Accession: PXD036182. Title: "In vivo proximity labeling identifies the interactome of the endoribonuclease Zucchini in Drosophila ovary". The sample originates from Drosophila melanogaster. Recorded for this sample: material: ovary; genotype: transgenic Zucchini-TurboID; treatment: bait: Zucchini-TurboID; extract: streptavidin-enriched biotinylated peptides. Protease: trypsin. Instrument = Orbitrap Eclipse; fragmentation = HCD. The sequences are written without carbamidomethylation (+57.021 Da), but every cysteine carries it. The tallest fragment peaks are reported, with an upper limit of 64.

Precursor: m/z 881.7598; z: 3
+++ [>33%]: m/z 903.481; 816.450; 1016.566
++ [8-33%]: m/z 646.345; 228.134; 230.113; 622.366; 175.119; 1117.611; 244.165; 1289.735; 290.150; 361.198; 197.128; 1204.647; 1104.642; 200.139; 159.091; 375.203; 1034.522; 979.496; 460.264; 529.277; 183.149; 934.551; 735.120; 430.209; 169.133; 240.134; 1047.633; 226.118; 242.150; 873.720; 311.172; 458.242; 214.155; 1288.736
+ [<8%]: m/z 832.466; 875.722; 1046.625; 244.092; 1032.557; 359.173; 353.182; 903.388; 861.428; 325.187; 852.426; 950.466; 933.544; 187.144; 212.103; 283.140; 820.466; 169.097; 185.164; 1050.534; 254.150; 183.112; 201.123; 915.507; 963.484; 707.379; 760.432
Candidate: AAFASVCLFGEDGNSTISGIWVWR
Certainty: 90%
Alternative assignments: none in contention
Calculated mass: 2642.2588 Da
Precursor mass error: -0.4 ppm
Explained intensity: 42%
Cleavages seen: 10 of 23
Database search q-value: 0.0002
Protein match: Elongation factor 1-gamma (eEF1gamma, Q9NJH0)
Protein positions: 350-373
Organism: Drosophila melanogaster
Residues whose order the peaks leave open: A1-F3, A4-N14, G19-I20
Fragment annotation:
ion	m/z
immonium W	159.091
y1	175.119
internal IS-H2O	183.112
internal IS	201.123
b3	290.150
y2	361.198
b5-H2O	430.209
y3	460.264
b6-H2O	529.277
y4	646.345
y6	816.450
y7	903.481
y8	1016.566
y9	1117.611
y10	1204.647